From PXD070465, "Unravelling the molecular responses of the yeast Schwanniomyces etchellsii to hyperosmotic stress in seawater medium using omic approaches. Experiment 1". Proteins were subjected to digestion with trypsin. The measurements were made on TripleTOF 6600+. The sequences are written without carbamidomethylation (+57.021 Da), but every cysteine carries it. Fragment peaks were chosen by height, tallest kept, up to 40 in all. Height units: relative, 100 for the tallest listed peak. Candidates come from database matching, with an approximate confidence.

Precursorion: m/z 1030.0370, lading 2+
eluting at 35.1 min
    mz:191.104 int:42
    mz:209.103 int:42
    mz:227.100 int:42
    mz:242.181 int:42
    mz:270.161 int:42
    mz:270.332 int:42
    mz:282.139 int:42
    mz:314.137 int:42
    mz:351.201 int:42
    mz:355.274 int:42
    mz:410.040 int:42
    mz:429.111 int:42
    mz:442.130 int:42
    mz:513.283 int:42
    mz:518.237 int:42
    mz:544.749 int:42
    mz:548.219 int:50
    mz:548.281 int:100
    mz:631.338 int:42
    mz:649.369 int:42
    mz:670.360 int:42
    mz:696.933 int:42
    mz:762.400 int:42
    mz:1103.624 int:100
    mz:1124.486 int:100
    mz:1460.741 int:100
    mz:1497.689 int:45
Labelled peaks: {"y4": 548.281, "y6": 762.400, "y9": 1103.624, "y12": 1460.741}
Proposed peptide: ELAALTENNDLLLTPFER (prob. 60%)
Observed mass: 2058.059 Da